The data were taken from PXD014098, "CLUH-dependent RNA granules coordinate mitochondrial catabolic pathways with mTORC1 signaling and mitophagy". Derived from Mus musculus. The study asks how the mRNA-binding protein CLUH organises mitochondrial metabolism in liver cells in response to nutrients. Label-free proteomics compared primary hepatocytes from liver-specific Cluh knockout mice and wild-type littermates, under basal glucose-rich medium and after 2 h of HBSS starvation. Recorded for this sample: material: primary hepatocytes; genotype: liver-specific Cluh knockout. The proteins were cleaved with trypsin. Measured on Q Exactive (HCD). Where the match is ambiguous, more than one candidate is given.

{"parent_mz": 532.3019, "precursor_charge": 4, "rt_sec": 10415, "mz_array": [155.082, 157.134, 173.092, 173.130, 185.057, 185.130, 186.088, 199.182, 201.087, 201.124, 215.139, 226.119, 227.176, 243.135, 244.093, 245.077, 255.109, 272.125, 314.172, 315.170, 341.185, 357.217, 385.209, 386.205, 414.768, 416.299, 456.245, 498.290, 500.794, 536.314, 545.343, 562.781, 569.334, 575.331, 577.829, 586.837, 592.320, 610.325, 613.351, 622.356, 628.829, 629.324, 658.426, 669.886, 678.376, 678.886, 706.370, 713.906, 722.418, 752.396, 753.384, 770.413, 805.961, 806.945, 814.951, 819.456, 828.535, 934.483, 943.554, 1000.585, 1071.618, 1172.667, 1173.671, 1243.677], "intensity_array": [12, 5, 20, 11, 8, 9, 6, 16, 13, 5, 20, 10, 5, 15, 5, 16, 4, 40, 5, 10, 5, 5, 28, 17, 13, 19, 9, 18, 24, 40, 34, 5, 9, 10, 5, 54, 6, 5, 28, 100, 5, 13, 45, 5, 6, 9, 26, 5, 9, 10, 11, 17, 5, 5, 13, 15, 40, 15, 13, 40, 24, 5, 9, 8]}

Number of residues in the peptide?
Residue count: 21.

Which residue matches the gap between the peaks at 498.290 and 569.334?
Subtraction gives 71.044, which matches the residue mass of alanine (A) (71.037).

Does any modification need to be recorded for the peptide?
No, nothing to report.

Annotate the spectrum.
m/z 416.299: y(3)
m/z 545.343: y(4)
m/z 658.426: y(5)
m/z 828.535: y(7)
m/z 414.768: y(7) 2+
m/z 943.554: y(8)
m/z 1000.585: y(9)
m/z 500.794: y(9) 2+
m/z 1071.618: y(10)
m/z 536.314: y(10) 2+
m/z 1172.667: y(11)
m/z 586.837: y(11) 2+
m/z 622.356: y(12) 2+
m/z 678.886: y(13) 2+
m/z 722.418: y(14) 2+
m/z 814.951: y(16) 2+
m/z 272.125: b(3)
m/z 385.209: b(4)
m/z 498.290: b(5)
m/z 569.334: b(6)
m/z 770.413: b(8)
m/z 577.829: y(11)-H2O 2+
m/z 613.351: y(12)-H2O 2+
m/z 669.886: y(13)-H2O 2+
m/z 713.906: y(14)-NH3 2+
m/z 805.961: y(16)-H2O 2+
m/z 752.396: b(8)-H2O
m/z 753.384: b(8)-NH3
m/z 357.217: a(4)
m/z 155.082: AT-H2O internal
m/z 157.134: IA-CO internal
m/z 173.092: AT internal
m/z 173.130: SL-CO internal
m/z 185.130: IA internal
m/z 186.088: AN internal
m/z 199.182: LI-CO internal
m/z 201.087: AE internal
m/z 201.124: SL internal
m/z 215.139: EL-CO internal
m/z 227.176: LI internal
m/z 243.135: EL internal
m/z 244.093: AGD internal
m/z 314.172: AEL internal
m/z 315.170: NSL internal
m/z 386.205: IANS internal

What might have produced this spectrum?
AAELIANSLATAGDGLIELRK
Assignment confidence: high
Other possibilities: none

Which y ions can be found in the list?
y3, y4, y5, y7, y8, y9, y10, y11, y12, y13, y14 and y16.